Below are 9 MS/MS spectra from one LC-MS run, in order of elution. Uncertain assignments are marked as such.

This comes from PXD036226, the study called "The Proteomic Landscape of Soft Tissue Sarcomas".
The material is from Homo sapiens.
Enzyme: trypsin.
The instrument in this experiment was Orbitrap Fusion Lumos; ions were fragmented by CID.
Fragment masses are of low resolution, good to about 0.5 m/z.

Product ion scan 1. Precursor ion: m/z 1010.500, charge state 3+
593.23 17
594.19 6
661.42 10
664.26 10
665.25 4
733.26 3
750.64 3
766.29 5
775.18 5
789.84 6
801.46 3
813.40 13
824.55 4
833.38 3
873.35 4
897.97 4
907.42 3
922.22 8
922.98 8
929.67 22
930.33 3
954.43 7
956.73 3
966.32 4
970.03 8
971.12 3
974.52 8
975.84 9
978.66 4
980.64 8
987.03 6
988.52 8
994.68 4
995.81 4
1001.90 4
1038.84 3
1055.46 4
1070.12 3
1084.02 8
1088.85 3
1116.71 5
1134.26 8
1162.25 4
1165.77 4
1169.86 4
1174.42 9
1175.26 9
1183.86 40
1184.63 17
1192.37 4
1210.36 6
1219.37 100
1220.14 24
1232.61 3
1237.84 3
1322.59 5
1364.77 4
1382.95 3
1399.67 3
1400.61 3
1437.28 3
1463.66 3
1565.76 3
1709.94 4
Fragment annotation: y5 593.23, y5 iso1 594.19, b9^2 661.42, y6 664.26, y6 iso1 665.25, b18^3 813.40, b13^2 833.38, b6 954.43, b22^3 975.84, b7 1055.46, b16^2 1134.26, b8-H2O or b17-H2O^2 1174.42, b17^2 1183.86, b18^2 1219.37, y10 1364.77, b21^2 1382.95, y11 1463.66
Candidates: {"[TMT6plex]-SYSC[Carbamidomethyl]QVTHEGSTVE[Methyl]K[TMT6plex]TVAPTEC[Carbamidomethyl]S": "85%", "another sequence or form": "15%"}
Formula: C121[13C]8H207N31[15N]2O46S2 | Matched intensity: 48%

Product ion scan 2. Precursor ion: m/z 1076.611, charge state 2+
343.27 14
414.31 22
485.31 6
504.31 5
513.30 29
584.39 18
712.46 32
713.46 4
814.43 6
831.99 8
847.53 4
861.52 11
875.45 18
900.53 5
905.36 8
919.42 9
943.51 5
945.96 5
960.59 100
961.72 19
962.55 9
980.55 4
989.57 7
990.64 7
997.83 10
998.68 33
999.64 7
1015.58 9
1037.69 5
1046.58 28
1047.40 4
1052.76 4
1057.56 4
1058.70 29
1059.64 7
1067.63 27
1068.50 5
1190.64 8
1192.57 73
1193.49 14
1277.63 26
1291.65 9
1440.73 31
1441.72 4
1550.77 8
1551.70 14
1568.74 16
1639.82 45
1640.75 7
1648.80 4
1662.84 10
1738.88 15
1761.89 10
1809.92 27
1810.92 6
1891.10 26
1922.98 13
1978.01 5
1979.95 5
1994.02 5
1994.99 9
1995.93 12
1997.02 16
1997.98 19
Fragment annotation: b1 343.27, b2 414.31, a3 485.31, y4 504.31, b3 513.30, b4 584.39, b5 712.46, b5 iso1 713.46, a6 847.53, y5 861.52, b6 875.45, y14^2 905.36, y6-NH3 943.51, b13^2 945.96, y6 960.59, y6 iso1 961.72, b7 962.55, b14^2 989.57, y7-H2O 1057.56, prec-H2O^2 1067.63, y8 1190.64, b9 1192.57, b9 iso1 1193.49, y9 1277.63, b10 1291.65, y10 1440.73, y10 iso1 1441.72, y11-H2O 1550.77, y11-NH3 1551.70, y11 1568.74, y12 1639.82, y12 iso1 1640.75, b11 1648.80, y13 1738.88, y14 1809.92, y14 iso1 1810.92, b13 1891.10, b14 1978.01
Candidates: {"[TMT6plex]-IAVAQYSDDVK[TMT6plex]VE[Methyl]SR": "80%", "another sequence or form": "20%"}

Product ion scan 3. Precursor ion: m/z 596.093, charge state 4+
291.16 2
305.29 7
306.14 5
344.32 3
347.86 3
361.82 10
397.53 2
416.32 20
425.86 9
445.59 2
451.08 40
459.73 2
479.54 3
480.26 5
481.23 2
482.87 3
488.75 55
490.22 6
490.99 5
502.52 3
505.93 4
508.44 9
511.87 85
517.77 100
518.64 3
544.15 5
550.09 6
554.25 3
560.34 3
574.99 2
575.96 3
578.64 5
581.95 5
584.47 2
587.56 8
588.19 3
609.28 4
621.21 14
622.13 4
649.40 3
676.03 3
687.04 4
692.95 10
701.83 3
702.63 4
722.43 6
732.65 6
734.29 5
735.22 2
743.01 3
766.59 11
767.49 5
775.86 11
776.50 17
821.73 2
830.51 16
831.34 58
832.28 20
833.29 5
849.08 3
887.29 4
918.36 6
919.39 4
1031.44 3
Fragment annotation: b4^2 361.82, y7^2 416.32, b5^2 425.86, y8^2 459.73, b2 480.26, b2 iso1 481.23, b8^3 488.75, b9^3 517.77, b3 609.28, y5 621.21, y5 iso1 622.13, b14^3 692.95, b4 722.43, y6 734.29, y6 iso1 735.22, y11^2 766.59, b9^2 775.86, y12^2 830.51, y7 831.34, y7 iso1 832.28, y8 918.36, y8 iso1 919.39, y9 1031.44
Candidates: {"[TMT6plex]-LHELQE[Methyl]K[TMT6plex]LSPLGEEMR": "90%"}
Formula: C99[13C]8H179N25[15N]2O31S | Matched intensity: 56%

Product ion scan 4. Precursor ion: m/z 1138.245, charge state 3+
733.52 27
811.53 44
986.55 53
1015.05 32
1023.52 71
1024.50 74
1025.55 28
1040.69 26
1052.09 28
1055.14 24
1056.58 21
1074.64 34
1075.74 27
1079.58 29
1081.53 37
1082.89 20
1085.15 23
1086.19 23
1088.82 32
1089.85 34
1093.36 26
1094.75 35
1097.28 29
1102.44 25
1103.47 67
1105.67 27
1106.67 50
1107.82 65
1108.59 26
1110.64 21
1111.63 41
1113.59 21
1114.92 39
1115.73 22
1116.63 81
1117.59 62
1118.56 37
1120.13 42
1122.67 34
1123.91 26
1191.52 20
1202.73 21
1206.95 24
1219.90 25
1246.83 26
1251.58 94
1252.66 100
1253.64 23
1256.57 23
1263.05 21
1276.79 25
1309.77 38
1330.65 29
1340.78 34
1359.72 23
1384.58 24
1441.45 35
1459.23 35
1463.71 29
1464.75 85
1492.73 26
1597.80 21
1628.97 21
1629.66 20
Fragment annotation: y4 733.52, y15^2 986.55, y16^2 1015.05, y7-H2O 1056.58, y7 1074.64, y7 iso1 1075.74, b20^2 1105.67, b11 1256.57, y22^2 1309.77, b24^2 1340.78, b12 1384.58, y10 1492.73
Candidates: {"[TMT6plex]-GPEGPQGPP[Oxidation]GHQGPP[Oxidation]GPDEC[Carbamidomethyl]EILDIIMK[TMT6plex]": "30%", "another sequence or form": "70%"}

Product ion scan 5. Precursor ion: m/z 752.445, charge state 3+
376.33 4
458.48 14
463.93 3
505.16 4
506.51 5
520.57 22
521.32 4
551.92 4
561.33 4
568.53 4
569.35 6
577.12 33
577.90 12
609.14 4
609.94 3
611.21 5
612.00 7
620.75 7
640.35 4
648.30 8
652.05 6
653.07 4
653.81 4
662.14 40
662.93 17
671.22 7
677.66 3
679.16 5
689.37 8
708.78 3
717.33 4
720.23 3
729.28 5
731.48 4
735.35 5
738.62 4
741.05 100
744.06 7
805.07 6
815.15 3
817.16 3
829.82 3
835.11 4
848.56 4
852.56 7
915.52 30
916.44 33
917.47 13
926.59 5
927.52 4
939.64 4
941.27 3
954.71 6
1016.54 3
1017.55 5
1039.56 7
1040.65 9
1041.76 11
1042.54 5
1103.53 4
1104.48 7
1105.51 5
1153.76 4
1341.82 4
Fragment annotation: y8^2 458.48, b8^2 520.57, y4 561.33, b3 569.35, b9^2 577.12, y5 648.30, b11-H2O^2 662.14, y8 915.52, b7 926.59, b7 iso1 927.52, y9 1016.54, b8 1039.56, y10 1103.53
Candidates: {"[TMT6plex]-LIIGQN[Deamidated]GILSTPAVSC[Carbamidomethyl]IIR": "85%", "[TMT6plex]-LIIGQ[Deamidated]NGILSTPAVSC[Carbamidomethyl]IIR": "5%"}
Formula: C97[13C]4H176N25[15N]O29S | Matched intensity: 31%

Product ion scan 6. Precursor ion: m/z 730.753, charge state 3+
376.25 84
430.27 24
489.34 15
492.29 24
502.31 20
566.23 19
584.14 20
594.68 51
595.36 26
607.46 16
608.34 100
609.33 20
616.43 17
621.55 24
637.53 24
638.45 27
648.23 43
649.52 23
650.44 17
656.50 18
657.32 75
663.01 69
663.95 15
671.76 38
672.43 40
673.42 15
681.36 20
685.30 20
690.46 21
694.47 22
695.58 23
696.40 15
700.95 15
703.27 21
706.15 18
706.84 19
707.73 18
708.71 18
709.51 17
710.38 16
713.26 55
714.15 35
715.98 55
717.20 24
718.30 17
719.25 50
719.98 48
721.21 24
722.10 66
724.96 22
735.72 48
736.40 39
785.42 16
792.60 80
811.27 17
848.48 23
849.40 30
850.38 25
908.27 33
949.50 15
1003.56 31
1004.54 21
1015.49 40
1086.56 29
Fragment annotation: y1 376.25, b2 492.29, b7^2 502.31, y8^2 594.68, b9^2 621.55, y3 638.45, b10^2 671.76, b4-NH3 703.27, prec-H2O^3 724.96, y11^2 736.40, y5 848.48, b14^2 908.27, y6 949.50, b7 1003.56, b7 iso1 1004.54, y7 1086.56
Candidates: {"[TMT6plex]-FN[Deamidated]LDALVTHTLPFDK[TMT6plex]": "30%", "another sequence or form": "70%"}

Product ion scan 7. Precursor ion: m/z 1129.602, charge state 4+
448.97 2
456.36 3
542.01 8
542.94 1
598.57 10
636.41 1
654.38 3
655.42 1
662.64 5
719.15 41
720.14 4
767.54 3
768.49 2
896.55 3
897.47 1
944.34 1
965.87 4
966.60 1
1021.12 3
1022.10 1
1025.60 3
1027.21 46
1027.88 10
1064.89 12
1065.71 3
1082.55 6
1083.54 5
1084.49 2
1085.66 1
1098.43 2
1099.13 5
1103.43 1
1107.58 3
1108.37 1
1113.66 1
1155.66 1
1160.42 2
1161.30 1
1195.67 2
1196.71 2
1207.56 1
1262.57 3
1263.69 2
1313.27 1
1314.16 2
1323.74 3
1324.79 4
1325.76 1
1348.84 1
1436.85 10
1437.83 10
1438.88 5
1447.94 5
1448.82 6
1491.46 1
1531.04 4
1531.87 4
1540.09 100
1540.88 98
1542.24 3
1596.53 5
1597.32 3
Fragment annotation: b2 456.36, y6^2 or b8^2 542.01, y7^2 or b9^2 598.57, b4 654.38, b4 iso1 655.42, b11^2 719.15, b5 767.54, b6 896.55, b6 iso1 897.47, b7 1025.60, y25^3 1027.21, y26^3 1064.89, b20^2 1160.42, y19^2 1262.57, b10 1323.74, b10 iso1 1324.79, b11 1436.85, b11 iso1 1437.83, y23^2 1447.94, y25^2 1540.09, y26^2 1596.53
Candidates: {"[TMT6plex]-IIPTLEEGLQLPSPTATSQLPLESDAVEC[Carbamidomethyl]LN[Deamidated]YQHYK[TMT6plex] with an M+1 precursor": "65%", "[TMT6plex]-IIPTLEEGLQLPSPTATSQLPLESDAVEC[Carbamidomethyl]LNYQ[Deamidated]HYK[TMT6plex] with an M+1 precursor": "20%"}

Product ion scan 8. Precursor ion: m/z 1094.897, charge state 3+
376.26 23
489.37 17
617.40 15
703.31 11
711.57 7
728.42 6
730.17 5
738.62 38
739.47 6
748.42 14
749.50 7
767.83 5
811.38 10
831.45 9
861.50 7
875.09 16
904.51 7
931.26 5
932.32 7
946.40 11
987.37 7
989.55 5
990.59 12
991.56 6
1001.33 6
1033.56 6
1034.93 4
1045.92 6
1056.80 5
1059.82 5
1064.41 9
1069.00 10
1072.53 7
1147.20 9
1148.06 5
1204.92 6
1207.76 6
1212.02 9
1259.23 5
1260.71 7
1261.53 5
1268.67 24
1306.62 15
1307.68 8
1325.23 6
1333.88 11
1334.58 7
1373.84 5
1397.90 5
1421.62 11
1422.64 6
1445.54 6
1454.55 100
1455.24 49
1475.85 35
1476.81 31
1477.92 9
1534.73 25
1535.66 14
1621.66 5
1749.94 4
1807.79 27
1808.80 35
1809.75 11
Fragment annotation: y1 376.26, y2 489.37, y3 617.40, b4 703.31, y10^2 738.62, y4 748.42, y4 iso1 749.50, b12^2 767.83, b13^2 811.38, y12^2 831.45, y5 861.50, y13^2 875.09, b15^2 904.51, b7 946.40, y6 990.59, y6 iso1 991.56, b8 1033.56, b19^2 1147.20, b20^2 1212.02, b21-H2O^2 1259.23, b10 1306.62, b10 iso1 1307.68, b22^2 1333.88, b23^2 1397.90, b11 1421.62, b11 iso1 1422.64, b24^2 1454.55, y10 1475.85, y10 iso1 1476.81, b12 1534.73, b12 iso1 1535.66, b13 1621.66, b15 1807.79, b15 iso1 1808.80
Candidates: {"[TMT6plex]-AC[Carbamidomethyl]IEN[Deamidated]GASC[Carbamidomethyl]IDISGEPQFLELMQLK[TMT6plex]": "95%"}
Formula: C136[13C]8H234N32[15N]2O46S3 | Matched intensity: 69%

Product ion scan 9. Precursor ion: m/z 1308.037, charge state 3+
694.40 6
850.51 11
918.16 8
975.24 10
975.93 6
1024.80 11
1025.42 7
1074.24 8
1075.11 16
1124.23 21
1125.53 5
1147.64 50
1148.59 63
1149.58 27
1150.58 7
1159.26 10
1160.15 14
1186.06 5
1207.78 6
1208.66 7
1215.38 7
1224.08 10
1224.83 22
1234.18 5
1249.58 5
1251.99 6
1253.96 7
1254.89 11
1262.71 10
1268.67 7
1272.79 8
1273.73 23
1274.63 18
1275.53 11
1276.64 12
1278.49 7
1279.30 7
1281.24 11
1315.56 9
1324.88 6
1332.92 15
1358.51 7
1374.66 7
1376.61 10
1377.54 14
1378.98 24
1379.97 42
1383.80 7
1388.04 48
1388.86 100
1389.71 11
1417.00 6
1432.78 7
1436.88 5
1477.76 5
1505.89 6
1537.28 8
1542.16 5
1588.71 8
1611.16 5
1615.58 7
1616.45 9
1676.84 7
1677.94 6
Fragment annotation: y6 694.40, y8 or b5 850.51, b14^2 975.24, b15^2 1024.80, b16^2 1074.24, y11 1147.64, b18^2 1159.26, b8 1207.78, b19^2 1224.08, y13 or b9-NH3 1376.61, b22-H2O^2 1378.98, b22^2 1388.04
Candidates: {"[TMT6plex]-LIHEQDLEWLQQADVVVAEVTQPSLGVGYELGR with an M+1 precursor": "25%", "[TMT6plex]-LIHEQ[Deamidated]DLEWLQQADVVVAEVTQPSLGVGYELGR": "20%", "[TMT6plex]-LIHEQDLEWLQQ[Deamidated]ADVVVAEVTQPSLGVGYELGR": "15%", "[TMT6plex]-LIHEQDLEWLQ[Deamidated]QADVVVAEVTQPSLGVGYELGR": "15%", "another sequence or form": "25%"}